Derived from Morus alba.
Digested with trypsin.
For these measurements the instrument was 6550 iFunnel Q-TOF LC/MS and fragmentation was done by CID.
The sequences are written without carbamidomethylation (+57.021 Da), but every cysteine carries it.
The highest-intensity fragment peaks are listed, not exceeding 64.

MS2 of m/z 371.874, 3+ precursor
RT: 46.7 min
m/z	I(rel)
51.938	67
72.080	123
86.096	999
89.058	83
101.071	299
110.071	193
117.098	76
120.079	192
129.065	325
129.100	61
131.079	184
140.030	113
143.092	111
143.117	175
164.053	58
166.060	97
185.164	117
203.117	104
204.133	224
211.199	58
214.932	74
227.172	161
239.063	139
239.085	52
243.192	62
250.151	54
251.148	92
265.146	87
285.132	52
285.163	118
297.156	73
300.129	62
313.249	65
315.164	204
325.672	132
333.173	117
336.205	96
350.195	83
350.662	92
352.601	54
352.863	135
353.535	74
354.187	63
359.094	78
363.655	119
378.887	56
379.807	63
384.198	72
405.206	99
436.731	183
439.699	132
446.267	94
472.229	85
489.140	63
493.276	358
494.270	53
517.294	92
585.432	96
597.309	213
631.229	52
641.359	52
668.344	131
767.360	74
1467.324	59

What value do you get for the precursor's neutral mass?
1112.600 Da, the result of (m/z minus 1.00728) times 3.

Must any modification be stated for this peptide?
Nope.

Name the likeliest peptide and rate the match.
- GALHFAAIEGK | 0.99

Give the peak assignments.
204.133 = y2, 333.173 = y3, 517.294 = y5, 436.731 = y8^2, 493.276 = y9^2, 352.863 = y10^3, 129.065 = b2, 597.309 = b6, 668.344 = b7, 129.100 = y1-18, 315.164 = y3-18, 325.672 = b7-18^2, 101.071 = a2, 251.148 = internal-LH, 285.132 = internal-HF, 86.096 = imm(L/I), 110.071 = imm(H), 120.079 = imm(F)